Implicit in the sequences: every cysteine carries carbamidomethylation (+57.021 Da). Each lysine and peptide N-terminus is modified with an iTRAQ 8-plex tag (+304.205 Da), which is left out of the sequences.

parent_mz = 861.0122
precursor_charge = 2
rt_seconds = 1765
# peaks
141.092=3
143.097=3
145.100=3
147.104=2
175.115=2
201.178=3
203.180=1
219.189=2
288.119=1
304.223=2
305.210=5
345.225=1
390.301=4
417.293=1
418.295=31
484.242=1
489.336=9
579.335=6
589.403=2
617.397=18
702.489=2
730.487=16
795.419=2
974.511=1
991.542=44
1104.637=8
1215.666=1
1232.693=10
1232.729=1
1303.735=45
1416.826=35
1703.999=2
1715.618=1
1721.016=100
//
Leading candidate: IAQIPVSEAYLGR (very high, 99%)
Modifications: only the fixed ones
Molecular formula: C71[13C]7H129N20[15N]O22
Calculated mass: 1719.9826 Da
Bond coverage: 7 of 12
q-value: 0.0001
Order not shown by the fragments: P5-V6, S7-E8, A9-Y10, L11-R13
Peak labels:
- y3, 345.225
- y5, 579.335
- y7, 795.419
- y9, 991.542
- y11, 1232.693
- b1, 418.295
- b2, 489.336
- b3, 617.397
- b4, 730.487
- y9-NH3, 974.511
- y11-NH3, 1215.666
- a1, 390.301
- a3, 589.403
- a4, 702.489
- internal SEA, 288.119
- internal PVSEA, 484.242

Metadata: The sample is from Arachis hypogaea. Sample conditions: run type: fraction series; material: shell; extract: high-pH reversed-phase peptide fraction; itraq channels: mixed treatment conditions. Protein digestion was performed with trypsin. Instrument: TripleTOF 5600.